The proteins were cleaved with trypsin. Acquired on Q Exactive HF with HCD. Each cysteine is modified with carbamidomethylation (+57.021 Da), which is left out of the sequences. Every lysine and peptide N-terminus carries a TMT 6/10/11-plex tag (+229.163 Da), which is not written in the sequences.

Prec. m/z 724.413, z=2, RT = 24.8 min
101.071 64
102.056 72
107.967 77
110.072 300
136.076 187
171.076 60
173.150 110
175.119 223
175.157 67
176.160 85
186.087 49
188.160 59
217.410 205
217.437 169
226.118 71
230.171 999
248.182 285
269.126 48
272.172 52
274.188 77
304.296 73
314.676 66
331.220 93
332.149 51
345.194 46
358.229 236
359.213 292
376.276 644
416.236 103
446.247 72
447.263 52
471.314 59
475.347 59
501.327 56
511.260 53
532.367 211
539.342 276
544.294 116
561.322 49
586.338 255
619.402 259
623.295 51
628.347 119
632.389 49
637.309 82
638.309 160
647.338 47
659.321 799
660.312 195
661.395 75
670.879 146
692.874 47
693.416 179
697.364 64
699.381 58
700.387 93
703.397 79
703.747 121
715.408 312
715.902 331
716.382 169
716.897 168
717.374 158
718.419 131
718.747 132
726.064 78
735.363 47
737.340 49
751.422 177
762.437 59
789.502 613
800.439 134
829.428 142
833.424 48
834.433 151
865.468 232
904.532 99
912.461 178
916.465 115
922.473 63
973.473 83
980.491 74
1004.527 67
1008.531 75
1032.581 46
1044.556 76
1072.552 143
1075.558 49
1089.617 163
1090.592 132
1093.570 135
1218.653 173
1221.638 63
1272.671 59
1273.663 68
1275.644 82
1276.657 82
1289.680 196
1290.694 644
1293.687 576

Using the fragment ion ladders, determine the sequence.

The precursor ion at m/z 724.413 carries charge 2+, so its neutral mass is 1446.811 Da.

y ladder, read from the C-terminal end, beginning with water plus a proton (19.018):
y1 376.276: +357.258 = K(+229.16)
y2 475.347: +99.071 = V
y3 532.367: +57.020 = G
y4 619.402: +87.035 = S
y6 789.502: +170.100 = a gap that may be A + V, or G + L/I (this step gives no order)
y7 904.532: +115.030 = D
y8 1032.581: +128.049 = Q
y9 1089.617: +57.036 = G
Taking the last y ion from MH+ leaves 358.20 = possibly E, after taking off the terminal +229.16

b ions: N-terminus first, starting mass one proton (1.007):
b1 359.213: +358.206 = possibly E, after taking off the terminal +229.16
b2 416.236: +57.023 = G
b3 544.294: +128.058 = Q
b4 659.321: +115.027 = D
b6 829.428: +170.107 = a gap that may be A + V, or G + L/I (this step gives no order)
b7 916.465: +87.037 = S
b8 973.473: +57.008 = G
b9 1072.552: +99.079 = V
Interval from the last b ion to the full peptide (MH+ less H2O): 357.26 = K(+229.16)

These singly charged ions give only part of the sequence: (358.206 Da)GQD(170.107 Da)SGVK.

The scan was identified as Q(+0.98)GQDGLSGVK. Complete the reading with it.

- (+229.16)-Q(+0.98): calculated 358.206, observed 358.206
- GL: calculated 170.106, observed 170.107
Total: 1446.808 Da calculated, 1446.811 Da from the precursor.

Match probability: 0.95
Peak identities:
y1: 376.276
y2: 475.347
y3: 532.367
y4: 619.402
y6: 789.502
y7: 904.532
y8: 1032.581
y9: 1089.617
b1: 359.213
b2: 416.236
b3: 544.294
b4: 659.321
b6: 829.428
b7: 916.465
b8: 973.473
b9: 1072.552
y5-17(2+): 358.229
a1: 331.220
a9: 1044.556
parent-18(2+): 715.408
parent-17(2+): 715.902
immonium Q: 101.071
whole tag: 230.171